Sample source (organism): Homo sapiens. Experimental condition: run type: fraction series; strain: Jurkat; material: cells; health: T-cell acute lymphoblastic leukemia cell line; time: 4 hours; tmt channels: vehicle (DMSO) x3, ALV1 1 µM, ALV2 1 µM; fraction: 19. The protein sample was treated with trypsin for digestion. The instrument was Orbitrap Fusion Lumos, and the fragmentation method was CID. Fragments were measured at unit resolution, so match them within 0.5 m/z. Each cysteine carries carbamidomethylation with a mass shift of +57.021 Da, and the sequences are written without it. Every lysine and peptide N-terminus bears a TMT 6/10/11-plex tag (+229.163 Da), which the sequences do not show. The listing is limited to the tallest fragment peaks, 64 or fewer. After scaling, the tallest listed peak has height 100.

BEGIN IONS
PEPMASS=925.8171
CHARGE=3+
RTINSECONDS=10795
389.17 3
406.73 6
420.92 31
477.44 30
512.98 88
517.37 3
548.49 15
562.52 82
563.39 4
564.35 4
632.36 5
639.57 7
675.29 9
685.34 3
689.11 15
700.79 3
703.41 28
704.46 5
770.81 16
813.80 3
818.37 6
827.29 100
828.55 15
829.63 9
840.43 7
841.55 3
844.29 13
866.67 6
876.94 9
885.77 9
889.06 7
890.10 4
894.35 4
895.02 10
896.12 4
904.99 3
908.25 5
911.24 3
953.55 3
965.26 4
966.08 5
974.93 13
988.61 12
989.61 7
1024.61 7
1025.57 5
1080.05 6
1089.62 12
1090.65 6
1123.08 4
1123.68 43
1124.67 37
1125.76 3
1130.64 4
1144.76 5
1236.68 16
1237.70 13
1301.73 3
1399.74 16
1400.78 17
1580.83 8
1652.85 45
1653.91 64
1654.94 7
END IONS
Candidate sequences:
1) EEGSAHLAVPGVYFTCPLTGATLR (0.99)
PTMs: only the fixed ones
Theoretical neutral mass: 2774.4264 Da
Intensity explained: 78%
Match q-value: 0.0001
Precursor neutral mass: 2774.429 Da
Peak assignments:
389.17  y3
420.92  b6^2
477.44  b7^2
512.98  b8^2
562.52  b9^2
632.36  b4
639.57  b11^2
685.34  b5-18
689.11  b12^2
703.41  b5
704.46  b5 13C
770.81  b13^2
827.29  y15^2
828.55  y8
829.63  y8 13C
840.43  b6
841.55  b6 13C
844.29  b14^2
876.94  y16^2
885.77  b15-18^2
953.55  b7
974.93  b16^2
988.61  y9
989.61  y9 13C
1024.61  b8
1025.57  b8 13C
1089.62  y10
1090.65  y10 13C
1123.68  b9
1124.67  b9 13C
1144.76  y22^2
1236.68  y11
1237.70  y11 13C
1399.74  y12
1400.78  y12 13C
1652.85  y15